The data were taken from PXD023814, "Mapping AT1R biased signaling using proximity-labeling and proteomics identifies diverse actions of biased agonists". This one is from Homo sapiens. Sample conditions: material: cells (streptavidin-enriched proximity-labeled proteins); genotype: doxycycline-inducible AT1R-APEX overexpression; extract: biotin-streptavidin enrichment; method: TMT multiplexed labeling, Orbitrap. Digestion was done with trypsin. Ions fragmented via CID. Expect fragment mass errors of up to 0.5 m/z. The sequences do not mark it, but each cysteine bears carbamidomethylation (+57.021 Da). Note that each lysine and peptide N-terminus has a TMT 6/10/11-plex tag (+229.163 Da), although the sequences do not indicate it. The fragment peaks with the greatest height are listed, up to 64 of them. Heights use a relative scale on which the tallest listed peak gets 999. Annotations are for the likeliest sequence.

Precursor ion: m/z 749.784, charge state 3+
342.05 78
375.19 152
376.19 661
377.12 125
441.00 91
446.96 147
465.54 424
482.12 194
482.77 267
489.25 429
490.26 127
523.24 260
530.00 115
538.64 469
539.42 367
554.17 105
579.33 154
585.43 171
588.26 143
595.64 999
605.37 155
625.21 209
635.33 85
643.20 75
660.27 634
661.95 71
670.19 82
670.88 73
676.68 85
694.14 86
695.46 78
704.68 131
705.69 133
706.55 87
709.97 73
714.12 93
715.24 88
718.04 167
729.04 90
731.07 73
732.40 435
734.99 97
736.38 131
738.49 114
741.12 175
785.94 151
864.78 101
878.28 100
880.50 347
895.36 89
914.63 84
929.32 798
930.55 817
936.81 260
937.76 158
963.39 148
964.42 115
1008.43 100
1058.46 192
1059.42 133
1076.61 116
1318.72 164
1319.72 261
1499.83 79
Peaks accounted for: 376.19 = y1, 489.25 = y2, 588.26 = y3, 929.32 = y6, 1058.46 = y7, 643.20 = y9++, 714.12 = y11++, 625.21 = b4, 963.39 = b8, 482.77 = b8++, 1076.61 = b9, 538.64 = b9++, 595.64 = b10++, 1318.72 = b11, 660.27 = b11++, 880.50 = b15++, 530.00 = y7++ or b9-H2O++, 377.12 = y1 isotope, 490.26 = y2 isotope, 964.42 = b8 isotope, 1059.42 = y7 isotope
Sequence: PQGIPVAALLEPDEVLK (prob. 0.99)
Chemical formula: C98[13C]8H177N21[15N]2O29 | Calculated monoisotopic mass: 2246.3292 Da | Bonds covered: 9 of 16 | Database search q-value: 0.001 | Protein match: Gem-associated protein 4 (GEMIN4, P57678) | Protein positions: 637-653 | Organism: Homo sapiens | Neutral mass: 2246.330 Da | Order taken from the database: P1-I4, P5-V6, P12-E14